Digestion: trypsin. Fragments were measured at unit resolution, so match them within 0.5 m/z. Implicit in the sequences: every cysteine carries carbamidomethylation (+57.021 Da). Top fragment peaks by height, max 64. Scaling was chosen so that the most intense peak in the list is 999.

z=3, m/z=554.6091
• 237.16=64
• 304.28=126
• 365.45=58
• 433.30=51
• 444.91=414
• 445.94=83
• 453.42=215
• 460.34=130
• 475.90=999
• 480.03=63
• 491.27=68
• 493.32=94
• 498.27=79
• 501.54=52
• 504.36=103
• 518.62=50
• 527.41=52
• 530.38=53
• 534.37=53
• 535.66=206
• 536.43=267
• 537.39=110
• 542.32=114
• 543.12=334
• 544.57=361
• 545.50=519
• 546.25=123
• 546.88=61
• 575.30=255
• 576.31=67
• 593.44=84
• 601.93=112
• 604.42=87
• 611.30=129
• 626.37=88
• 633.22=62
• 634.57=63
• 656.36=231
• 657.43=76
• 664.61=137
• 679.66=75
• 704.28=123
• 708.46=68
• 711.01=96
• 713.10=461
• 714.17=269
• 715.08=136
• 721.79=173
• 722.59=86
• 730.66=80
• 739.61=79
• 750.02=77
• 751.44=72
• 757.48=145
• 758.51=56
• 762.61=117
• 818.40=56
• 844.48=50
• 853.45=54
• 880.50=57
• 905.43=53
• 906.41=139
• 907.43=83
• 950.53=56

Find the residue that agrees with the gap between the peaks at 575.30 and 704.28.
The distance between the peaks is 128.98, which fits the residue mass of glutamate (E), 129.04.

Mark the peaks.
545.50 → y10-H2O 2+
544.57 → b10 2+
575.30 → y5
453.42 → y8 2+
757.48 → b7
460.34 → y4
304.28 → y2
704.28 → y6
601.93 → b11 2+
493.32 → y13 3+
626.37 → b6
576.31 → y5 iso1
480.03 → b9 2+
818.40 → y7
758.51 → b7 iso1
905.43 → y8
527.41 → a5
844.48 → b8

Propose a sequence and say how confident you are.
ALKLEAMSNEDGVER 99%

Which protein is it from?
Cyclin-like domain-containing protein (A0A8W8KX17), residues 320 to 334 (other genes whose proteins hold it: 1).

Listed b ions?
b6, b7, b8, b9, b10 and b11.

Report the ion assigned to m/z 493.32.
Peak at m/z 493.32, assigned y13 3+: the last 13 residues (KLEAMSNEDGVER), charge 3+.